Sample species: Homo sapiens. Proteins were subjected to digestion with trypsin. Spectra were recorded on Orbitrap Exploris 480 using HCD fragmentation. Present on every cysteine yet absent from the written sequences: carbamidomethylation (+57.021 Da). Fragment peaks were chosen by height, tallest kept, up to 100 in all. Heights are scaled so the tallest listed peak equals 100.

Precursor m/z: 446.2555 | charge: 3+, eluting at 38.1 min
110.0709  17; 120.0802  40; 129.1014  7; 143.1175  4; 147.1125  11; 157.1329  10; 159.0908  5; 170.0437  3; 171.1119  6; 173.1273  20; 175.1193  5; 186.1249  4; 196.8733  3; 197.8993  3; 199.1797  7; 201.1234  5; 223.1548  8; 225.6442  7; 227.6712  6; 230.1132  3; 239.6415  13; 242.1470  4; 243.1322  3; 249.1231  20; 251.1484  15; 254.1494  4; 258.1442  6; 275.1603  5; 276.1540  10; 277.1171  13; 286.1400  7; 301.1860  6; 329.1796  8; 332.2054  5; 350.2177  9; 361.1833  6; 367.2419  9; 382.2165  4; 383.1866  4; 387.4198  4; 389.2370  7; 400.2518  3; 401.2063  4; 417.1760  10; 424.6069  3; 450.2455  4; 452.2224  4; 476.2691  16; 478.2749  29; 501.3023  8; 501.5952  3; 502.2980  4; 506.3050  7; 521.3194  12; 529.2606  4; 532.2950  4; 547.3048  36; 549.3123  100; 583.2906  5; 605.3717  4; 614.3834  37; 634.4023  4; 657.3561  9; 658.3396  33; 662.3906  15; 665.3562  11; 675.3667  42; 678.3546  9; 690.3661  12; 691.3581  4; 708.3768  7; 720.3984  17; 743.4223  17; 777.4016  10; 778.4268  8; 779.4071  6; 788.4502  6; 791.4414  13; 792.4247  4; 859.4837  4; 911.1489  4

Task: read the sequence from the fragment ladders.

For precursor m/z 446.2555 and charge 3+: neutral mass 1335.745 Da.

y series, C-terminal residue first, counted from water plus a proton (19.018):
y1 147.1125: +128.0947 = K
y2 276.1540: +129.0415 = E
y3 389.2370: +113.0830 = L/I
y4 476.2691: +87.0321 = S
y5 547.3048: +71.0357 = A
y6 675.3667: +128.0619 = Q
y7 788.4502: +113.0835 = L/I
y8 859.4837: +71.0335 = A
Last y -> MH+ (whole peptide): 477.27 = a gap (residues unknown)

b series | from N-terminus | start H+ (1.007):
b2 251.1484: +250.1411 = a gap that could be H + L/I
b3 350.2177: +99.0693 = V
b4 478.2749: +128.0572 = Q
b5 549.3123: +71.0374 = A
b6 662.3906: +113.0783 = L/I

These singly charged ions give only part of the sequence: <250.1411>VQALQASLEK. Mass does not tell L from I, so L stands for either.

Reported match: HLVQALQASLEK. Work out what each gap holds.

250.1411 = HL (calculated 250.143)
Its calculated mass is 1335.751 Da, and the precursor gives 1335.745.

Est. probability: 99%
Fragment annotation: 147.1125 y1 | 276.1540 y2 | 389.2370 y3 | 476.2691 y4 | 547.3048 y5 | 675.3667 y6 | 788.4502 y7 | 859.4837 y8 | 251.1484 b2 | 350.2177 b3 | 478.2749 b4 | 239.6415 b4++ | 549.3123 b5 | 275.1603 b5++ | 662.3906 b6 | 129.1014 y1-H2O | 258.1442 y2-H2O | 657.3561 y6-H2O | 658.3396 y6-NH3 | 329.1796 y6-H2O++ | 332.2054 b3-H2O | 223.1548 a2 | 521.3194 a5 | 634.4023 a6 | 173.1273 int. SL-CO | 201.1234 int. SL | 242.1470 int. LQ | 243.1322 int. LE | 110.0709 immonium H